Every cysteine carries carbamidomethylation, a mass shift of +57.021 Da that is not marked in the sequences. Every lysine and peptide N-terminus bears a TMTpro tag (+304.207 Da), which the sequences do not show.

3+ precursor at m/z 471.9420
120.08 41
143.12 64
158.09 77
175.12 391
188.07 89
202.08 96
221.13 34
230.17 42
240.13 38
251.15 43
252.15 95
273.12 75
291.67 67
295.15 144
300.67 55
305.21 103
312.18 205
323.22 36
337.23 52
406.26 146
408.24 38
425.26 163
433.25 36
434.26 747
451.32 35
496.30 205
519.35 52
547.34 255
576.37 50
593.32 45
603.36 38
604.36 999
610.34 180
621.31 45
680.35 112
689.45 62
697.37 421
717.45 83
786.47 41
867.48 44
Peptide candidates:
  EIGISNALHR 0.99
Modified residues: only the fixed ones; Monoisotopic mass: 1412.8061 Da; Share of listed intensity explained: 86%; Bonds covered: 9 of 9; From protein: Liprin-alpha-4 (Ppfia4, Q91Z80); Position in protein: 732-741; Observed mass: 1412.804 Da
Peaks accounted for: y(1)-NH3 = 158.09, y(1) = 175.12, int. SN = 202.08, int. LH = 251.15, int. SNA = 273.12, y(2)-NH3 = 295.15, intact tag = 305.21, y(2) = 312.18, a(1) = 406.26, y(3)-NH3 = 408.24, y(3) = 425.26, b(1) = 434.26, y(4) = 496.30, a(2) = 519.35, b(2) = 547.34, a(3) = 576.37, y(5)-NH3 = 593.32, b(3) = 604.36, y(5) = 610.34, y(6)-NH3 = 680.35, a(4) = 689.45, y(6) = 697.37, b(4) = 717.45, b(5)-H2O = 786.47, y(8) = 867.48

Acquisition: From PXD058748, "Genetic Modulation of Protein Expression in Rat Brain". The sample was prepared from Rattus norvegicus. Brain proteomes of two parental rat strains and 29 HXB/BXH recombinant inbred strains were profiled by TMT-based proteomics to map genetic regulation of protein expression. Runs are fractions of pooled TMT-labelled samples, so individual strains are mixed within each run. Sample conditions: material: whole brain. Cleaved with trypsin. Instrument: Orbitrap Fusion; fragmentation: HCD.